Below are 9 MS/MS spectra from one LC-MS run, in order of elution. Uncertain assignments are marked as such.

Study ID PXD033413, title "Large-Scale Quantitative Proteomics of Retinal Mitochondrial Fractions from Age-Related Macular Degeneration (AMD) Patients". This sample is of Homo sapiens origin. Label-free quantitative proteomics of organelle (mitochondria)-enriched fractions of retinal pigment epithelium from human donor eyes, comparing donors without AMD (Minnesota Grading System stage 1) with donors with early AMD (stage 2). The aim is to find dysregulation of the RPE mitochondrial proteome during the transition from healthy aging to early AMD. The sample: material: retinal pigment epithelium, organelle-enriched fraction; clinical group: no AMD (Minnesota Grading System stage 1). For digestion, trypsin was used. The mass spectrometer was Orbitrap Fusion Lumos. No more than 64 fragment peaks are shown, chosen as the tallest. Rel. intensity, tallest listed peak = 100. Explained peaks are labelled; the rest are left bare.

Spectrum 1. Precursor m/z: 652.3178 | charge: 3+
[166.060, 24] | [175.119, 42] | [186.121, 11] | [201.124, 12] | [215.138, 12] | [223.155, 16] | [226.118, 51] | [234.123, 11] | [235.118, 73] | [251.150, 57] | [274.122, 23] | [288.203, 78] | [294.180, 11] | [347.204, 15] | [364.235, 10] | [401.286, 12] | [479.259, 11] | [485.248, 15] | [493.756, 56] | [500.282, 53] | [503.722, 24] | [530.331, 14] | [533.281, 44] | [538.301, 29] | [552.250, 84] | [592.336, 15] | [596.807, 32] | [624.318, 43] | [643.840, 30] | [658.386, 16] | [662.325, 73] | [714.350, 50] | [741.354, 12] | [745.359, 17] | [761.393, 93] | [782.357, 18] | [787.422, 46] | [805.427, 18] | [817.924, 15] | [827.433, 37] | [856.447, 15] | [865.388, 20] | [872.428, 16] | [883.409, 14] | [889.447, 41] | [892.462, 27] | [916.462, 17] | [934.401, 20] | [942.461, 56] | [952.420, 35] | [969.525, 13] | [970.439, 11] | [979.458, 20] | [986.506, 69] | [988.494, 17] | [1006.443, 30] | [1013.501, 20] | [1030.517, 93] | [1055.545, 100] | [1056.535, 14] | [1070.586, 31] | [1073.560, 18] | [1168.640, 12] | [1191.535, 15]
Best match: no reliable match

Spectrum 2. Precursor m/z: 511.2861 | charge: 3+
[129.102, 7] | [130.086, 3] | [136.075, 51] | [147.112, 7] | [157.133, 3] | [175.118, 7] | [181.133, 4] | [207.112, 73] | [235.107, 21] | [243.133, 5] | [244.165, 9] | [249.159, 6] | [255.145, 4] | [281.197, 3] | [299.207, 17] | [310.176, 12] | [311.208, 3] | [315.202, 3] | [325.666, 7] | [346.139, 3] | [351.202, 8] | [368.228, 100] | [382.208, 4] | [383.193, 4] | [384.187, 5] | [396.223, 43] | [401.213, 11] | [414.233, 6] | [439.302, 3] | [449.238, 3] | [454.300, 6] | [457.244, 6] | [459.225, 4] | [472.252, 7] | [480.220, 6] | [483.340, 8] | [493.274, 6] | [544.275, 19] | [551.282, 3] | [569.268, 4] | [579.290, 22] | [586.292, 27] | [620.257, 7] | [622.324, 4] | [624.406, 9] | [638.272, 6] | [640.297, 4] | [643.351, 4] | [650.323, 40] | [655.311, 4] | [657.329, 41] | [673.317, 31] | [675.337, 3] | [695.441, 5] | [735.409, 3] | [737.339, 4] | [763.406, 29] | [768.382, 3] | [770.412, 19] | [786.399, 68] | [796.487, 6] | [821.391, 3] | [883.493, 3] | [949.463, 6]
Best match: no confident match
Part of the spectrum fits: HADVGVALLANAPER, 3+, precursor 511.61. Ions: y1 175.118, y3 401.213, y4 472.252, b5 480.220, b6 579.290, y5 586.292, b7 650.323, y6 657.329, b8 763.406, y7 770.412

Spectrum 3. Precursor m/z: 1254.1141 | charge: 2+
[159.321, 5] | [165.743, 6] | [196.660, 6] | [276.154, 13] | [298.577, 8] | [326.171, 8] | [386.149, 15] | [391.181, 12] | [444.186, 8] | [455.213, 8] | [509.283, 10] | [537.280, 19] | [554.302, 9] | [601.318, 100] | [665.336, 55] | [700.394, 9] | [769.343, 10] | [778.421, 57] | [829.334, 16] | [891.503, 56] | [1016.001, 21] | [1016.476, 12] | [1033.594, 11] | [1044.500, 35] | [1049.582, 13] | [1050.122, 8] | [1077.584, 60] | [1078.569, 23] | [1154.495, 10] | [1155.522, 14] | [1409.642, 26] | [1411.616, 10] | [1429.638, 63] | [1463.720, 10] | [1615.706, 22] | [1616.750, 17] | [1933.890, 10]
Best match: not identified
Part of the spectrum fits: TGLQHQIIWPC(+57.02)QPSC(+57.02)VPLDEK, 2+, precursor 1253.61. Ions: y2 276.154, y3 391.181, b5 537.280, y5 601.318, b6 665.336, b7 778.421, b8 891.503, y9 1044.500, b9 1077.584, y12 1429.638

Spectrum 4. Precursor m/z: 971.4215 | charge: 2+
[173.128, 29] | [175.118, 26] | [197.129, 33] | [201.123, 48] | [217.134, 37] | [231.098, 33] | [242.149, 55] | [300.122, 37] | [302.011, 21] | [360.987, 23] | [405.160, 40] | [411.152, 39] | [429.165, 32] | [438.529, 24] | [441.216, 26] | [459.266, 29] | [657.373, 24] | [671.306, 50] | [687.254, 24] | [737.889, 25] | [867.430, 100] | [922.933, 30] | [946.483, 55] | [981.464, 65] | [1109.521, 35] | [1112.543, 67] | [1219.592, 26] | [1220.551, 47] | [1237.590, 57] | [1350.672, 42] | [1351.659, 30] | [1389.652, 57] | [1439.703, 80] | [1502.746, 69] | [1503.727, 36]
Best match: no confident match

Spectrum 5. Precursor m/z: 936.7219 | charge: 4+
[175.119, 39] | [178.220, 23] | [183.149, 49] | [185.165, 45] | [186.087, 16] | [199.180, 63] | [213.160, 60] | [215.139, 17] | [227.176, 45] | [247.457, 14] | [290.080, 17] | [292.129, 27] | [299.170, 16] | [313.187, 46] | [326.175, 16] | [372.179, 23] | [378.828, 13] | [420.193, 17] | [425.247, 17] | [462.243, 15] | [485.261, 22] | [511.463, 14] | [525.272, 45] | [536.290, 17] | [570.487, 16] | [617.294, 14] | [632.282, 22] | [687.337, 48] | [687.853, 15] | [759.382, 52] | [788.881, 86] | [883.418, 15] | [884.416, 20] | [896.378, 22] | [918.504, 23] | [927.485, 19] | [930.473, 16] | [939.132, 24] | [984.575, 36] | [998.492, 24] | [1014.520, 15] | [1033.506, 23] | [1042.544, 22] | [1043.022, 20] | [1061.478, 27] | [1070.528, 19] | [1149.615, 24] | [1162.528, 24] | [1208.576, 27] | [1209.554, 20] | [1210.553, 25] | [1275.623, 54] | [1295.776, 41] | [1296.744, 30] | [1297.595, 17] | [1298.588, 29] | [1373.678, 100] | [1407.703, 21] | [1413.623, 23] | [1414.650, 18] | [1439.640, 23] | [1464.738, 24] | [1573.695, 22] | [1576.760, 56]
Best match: no peptide assigned

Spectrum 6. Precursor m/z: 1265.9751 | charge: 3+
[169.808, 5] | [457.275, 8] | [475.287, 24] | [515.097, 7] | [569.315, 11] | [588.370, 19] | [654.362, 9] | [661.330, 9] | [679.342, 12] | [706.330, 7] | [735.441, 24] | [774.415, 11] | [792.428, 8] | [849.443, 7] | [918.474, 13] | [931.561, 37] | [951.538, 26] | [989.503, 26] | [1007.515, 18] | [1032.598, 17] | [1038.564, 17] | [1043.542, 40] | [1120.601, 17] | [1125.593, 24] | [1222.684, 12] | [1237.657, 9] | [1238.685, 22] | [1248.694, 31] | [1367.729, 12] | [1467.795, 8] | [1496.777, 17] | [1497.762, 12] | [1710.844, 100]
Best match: no confident match

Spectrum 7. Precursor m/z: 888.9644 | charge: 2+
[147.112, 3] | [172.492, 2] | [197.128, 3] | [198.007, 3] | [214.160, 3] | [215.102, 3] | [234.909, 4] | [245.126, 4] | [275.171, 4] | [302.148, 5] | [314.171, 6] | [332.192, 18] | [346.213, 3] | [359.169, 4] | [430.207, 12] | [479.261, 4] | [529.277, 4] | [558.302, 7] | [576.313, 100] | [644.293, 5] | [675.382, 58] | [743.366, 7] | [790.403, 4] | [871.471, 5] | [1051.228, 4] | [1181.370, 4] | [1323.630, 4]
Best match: not identified

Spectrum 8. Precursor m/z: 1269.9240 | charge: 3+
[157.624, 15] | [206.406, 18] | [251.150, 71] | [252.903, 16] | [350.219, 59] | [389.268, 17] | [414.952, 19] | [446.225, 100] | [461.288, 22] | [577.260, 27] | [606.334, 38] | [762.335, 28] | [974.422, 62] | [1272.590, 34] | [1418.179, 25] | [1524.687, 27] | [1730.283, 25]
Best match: no reliable match

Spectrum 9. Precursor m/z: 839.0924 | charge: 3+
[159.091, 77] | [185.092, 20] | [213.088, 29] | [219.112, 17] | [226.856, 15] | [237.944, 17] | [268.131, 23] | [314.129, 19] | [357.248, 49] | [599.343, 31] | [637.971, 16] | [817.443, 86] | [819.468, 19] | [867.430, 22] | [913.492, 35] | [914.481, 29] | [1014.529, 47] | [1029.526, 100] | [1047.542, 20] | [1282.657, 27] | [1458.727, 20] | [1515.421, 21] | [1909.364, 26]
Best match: no peptide assigned